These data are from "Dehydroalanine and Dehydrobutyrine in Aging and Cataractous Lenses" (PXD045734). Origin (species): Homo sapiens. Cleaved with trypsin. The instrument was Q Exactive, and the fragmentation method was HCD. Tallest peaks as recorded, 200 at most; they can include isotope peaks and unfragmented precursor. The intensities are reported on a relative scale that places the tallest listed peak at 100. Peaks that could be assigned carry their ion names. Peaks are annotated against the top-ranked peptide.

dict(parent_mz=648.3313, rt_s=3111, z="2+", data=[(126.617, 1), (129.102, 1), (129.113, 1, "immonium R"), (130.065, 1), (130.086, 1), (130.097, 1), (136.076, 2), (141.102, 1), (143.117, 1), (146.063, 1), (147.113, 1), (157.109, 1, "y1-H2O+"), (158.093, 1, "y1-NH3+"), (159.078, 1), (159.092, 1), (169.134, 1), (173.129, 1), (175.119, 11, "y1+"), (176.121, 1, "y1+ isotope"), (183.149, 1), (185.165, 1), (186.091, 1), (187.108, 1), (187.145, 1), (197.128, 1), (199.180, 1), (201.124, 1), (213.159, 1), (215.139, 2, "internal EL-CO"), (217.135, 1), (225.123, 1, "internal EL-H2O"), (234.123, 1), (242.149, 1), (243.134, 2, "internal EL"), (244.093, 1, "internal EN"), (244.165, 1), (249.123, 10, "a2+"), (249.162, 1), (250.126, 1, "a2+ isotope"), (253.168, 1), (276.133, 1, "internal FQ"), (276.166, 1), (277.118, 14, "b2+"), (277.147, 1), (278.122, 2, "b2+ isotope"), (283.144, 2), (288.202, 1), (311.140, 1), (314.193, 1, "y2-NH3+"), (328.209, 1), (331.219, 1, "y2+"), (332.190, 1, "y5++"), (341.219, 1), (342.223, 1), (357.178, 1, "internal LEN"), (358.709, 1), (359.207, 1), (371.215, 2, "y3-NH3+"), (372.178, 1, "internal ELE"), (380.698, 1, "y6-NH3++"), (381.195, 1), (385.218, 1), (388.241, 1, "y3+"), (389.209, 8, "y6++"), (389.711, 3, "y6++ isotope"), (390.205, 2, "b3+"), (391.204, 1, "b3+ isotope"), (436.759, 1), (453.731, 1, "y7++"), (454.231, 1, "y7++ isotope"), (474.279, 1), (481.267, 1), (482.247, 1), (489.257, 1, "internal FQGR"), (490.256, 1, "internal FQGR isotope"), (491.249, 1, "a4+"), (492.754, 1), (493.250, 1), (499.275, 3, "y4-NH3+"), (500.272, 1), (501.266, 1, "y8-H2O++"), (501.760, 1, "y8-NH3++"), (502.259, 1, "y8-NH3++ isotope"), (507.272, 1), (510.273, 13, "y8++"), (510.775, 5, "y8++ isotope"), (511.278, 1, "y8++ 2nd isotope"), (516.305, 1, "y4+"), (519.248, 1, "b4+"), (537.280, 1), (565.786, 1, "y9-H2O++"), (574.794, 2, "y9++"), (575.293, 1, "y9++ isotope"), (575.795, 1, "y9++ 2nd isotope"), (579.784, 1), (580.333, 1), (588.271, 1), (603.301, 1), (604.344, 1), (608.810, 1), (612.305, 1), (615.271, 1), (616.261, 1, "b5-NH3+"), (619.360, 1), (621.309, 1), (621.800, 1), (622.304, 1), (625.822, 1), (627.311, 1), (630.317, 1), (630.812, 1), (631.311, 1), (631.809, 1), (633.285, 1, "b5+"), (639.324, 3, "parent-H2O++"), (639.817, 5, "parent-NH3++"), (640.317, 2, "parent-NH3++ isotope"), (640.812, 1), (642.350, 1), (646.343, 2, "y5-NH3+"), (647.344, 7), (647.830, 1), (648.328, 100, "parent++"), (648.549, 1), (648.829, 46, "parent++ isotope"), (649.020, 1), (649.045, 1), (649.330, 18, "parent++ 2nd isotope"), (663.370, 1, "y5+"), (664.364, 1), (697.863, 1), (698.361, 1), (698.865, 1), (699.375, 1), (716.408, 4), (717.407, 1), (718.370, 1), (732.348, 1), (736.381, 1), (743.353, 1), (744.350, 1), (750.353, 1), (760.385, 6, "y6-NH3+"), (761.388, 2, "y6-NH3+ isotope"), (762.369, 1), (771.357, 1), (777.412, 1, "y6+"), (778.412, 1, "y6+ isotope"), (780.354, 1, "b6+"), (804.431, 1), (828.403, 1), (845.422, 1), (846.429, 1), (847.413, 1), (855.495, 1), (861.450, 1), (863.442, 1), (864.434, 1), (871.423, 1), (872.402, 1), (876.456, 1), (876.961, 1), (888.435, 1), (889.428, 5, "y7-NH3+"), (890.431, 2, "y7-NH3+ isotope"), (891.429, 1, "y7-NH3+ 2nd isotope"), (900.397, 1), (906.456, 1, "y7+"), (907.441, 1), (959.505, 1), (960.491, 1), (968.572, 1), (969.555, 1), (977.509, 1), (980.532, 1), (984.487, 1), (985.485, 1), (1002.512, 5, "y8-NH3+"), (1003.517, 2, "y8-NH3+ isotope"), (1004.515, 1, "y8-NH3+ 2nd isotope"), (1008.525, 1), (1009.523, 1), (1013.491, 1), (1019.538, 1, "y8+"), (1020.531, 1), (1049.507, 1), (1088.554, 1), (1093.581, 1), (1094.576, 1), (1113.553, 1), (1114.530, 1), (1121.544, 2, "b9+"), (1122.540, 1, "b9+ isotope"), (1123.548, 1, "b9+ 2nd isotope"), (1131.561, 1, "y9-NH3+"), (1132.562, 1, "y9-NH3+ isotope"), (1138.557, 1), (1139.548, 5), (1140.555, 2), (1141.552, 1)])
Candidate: FELENFQGRR
P(correct): 0.99
Next best: nothing close
PTMs: none
Monoisotopic mass: 1294.6418 Da
Error: +4.8 ppm
Intensity explained: 79%
Backbone bonds with an ion: 9 of 9
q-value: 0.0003
Protein match: Beta-crystallin B1 (CRYBB1, P53674)
Organism: Homo sapiens
Precursor neutral mass: 1294.648 Da
Order not shown by the fragments: none